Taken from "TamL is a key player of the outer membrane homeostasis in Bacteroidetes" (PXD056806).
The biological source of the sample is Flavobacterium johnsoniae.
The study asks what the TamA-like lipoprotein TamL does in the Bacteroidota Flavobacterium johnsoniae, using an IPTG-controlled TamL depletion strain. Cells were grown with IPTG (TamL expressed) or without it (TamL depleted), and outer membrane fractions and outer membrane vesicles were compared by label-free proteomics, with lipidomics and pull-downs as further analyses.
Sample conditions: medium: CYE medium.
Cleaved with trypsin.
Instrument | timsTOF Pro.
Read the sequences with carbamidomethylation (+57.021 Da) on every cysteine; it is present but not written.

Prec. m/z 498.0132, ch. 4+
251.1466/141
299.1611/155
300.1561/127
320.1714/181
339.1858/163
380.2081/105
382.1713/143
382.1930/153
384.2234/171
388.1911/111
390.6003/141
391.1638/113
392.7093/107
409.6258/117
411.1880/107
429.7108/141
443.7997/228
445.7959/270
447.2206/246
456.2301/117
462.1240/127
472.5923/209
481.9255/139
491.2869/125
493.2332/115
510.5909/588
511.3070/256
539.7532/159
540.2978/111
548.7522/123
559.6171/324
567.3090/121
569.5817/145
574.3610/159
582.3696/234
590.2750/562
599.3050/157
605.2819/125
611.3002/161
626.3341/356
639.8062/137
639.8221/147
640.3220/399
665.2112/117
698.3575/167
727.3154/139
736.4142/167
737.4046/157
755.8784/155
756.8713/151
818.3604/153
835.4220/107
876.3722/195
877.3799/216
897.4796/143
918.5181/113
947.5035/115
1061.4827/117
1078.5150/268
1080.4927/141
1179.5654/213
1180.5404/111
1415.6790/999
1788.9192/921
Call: SILFLHVTGEEHGLHGSR
Chance of being right: 0.90
Elemental formula: C88H137N27O26
Explained intensity: 33%
Bonds covered: 7 of 17
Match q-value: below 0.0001
Observed mass: 1988.024 Da
Order taken from the database: S1-I2, L3-L5, G9-H12, G13-L14, H15-R18
What each peak is:
456.2301	y4
539.7532	y10(2+)
540.2978	b10-18(2+)
574.3610	b5
590.2750	y11(2+)
626.3341	y6
639.8062	y12(2+)
755.8784	y14-18(2+)
1061.4827	y10-17
1078.5150	y10
1179.5654	y11
1415.6790	y13
1788.9192	y16